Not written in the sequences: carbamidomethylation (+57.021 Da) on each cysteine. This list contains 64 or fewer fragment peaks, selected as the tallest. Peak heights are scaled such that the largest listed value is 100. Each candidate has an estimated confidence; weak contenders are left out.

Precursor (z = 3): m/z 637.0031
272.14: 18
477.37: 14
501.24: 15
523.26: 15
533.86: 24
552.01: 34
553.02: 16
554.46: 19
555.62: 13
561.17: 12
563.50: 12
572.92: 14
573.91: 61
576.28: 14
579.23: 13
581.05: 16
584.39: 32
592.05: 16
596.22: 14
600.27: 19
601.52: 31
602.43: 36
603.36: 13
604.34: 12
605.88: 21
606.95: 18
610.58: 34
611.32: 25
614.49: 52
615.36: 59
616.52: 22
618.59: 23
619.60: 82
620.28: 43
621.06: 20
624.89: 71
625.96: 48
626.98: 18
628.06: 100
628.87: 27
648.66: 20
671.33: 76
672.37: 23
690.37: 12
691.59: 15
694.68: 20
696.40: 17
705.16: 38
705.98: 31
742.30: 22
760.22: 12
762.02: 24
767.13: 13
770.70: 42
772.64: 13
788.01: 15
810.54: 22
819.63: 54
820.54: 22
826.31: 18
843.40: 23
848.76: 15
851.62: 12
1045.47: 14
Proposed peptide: SQHYPNILITAGLNDPR (0.99)
Modified residues: none; Formula: C84H133N25O26; Intensity explained: 33%; Bond coverage: 9 of 16; Protein: Prolyl endopeptidase (KP509_28G031500, A0A8T2RCL4); Taxon: Ceratopteris richardii
Labelled peaks:
mz,ion
272.14,y2
477.37,b8^2
501.24,y4
533.86,b9^2
584.39,b10^2
592.05,y11^2
596.22,b5-NH3 or y5-H2O
614.49,y5
619.60,b11^2
648.66,b12^2 or y12^2
671.33,y6
672.37,y6 M+1
705.16,b13^2
742.30,y7
762.02,b14^2
810.54,b15-H2O^2
819.63,b15^2
843.40,y8

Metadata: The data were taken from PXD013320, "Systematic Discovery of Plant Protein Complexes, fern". The sample was prepared from Ceratopteris richardii. The sample: run type: fraction series; material: frond extract; extract: native extract, size exclusion chromatography. Protease: trypsin. Data acquired on Orbitrap Fusion. The fragment scans are low resolution (about ±0.5 m/z).